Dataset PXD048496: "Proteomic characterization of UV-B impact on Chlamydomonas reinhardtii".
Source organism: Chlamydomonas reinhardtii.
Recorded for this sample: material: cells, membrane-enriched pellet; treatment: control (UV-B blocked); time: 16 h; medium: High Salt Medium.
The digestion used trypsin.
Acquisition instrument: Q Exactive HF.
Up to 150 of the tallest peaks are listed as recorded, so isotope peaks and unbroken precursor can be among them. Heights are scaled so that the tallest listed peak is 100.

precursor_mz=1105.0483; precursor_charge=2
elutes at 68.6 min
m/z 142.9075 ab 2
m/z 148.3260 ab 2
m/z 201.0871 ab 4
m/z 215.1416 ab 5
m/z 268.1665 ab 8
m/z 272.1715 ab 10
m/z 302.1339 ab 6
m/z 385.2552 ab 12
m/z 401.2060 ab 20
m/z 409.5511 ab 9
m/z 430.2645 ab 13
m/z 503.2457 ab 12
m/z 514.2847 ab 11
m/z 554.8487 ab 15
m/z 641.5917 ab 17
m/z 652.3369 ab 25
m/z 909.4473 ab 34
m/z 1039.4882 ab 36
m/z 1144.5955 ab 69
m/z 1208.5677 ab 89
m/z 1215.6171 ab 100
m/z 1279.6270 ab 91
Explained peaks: y6 = 652.34, y8 = 909.45, y11 = 1208.57, y12 = 1279.63, b2 = 215.14, b5 = 514.28, y11-CH4SO = 1144.60, y20-H2O++ = 1039.49, b3-H2O = 268.17, int. AE = 201.09, int. TAE = 302.13, int. TAEV = 401.21
Best candidate: ITAEVESSIAGLEQESASM[+15.9949]LK (confidence 0.90)
Formula: C92H157N23O37S; Calculated mass: 2208.0831 Da; Mass error: -0.5 ppm; Share of listed intensity explained: 68%; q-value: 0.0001; Taxon: Chlamydomonas reinhardtii; Measured neutral mass: 2208.082 Da; Stretches of unproven order: I1-T2, A3-V5, E6-I9, G11-E13, Q14-E15, S16-K21